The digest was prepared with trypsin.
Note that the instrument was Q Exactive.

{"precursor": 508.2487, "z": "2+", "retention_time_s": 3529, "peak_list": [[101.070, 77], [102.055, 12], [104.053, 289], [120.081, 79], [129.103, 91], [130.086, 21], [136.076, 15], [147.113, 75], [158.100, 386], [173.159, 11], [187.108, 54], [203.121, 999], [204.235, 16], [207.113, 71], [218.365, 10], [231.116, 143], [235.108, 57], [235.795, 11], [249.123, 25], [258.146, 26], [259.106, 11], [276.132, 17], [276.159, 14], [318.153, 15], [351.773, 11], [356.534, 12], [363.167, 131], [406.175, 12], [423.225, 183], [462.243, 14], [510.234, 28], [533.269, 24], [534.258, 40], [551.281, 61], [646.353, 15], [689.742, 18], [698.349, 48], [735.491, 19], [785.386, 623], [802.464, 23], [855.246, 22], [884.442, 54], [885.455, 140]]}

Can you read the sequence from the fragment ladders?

Neutral mass 1014.483 Da (precursor m/z 508.2487, 2+).

y ions: C-terminus first, starting mass water plus a proton (19.018):
y1 147.113: +128.095 = K
y2 276.159: +129.046 = E
y3 423.225: +147.066 = F
y4 551.281: +128.056 = Q
y5 698.349: +147.068 = F
y6 785.386: +87.037 = S
y7 884.442: +99.056 = V
From the end of the y ladder to the whole peptide (MH+): 131.05 = M

Reading the b ions from the N-terminus, with a proton (1.007) as the start:
b2 231.116: +230.109 = a gap (could be E + T, or M + V, in either order)
b3 318.153: +87.037 = S

MVSFQFEK, calculated mass 1014.484 Da, is the peptide that was matched.

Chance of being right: 99%
Annotated peaks: 101.070: Q immonium; 102.055: E immonium; 104.053: M immonium; 120.081: F immonium; 129.103: y1-18; 130.086: y1-17; 147.113: y1; 187.108: internal VS; 203.121: a2; 207.113: internal SF-28; 231.116: b2; 235.108: internal SF; 258.146: y2-18; 276.132: internal FQ; 276.159: y2; 318.153: b3; 363.167: internal SFQ; 423.225: y3; 510.234: internal SFQF; 533.269: y4-18; 534.258: y4-17; 551.281: y4; 698.349: y5; 785.386: y6; 884.442: y7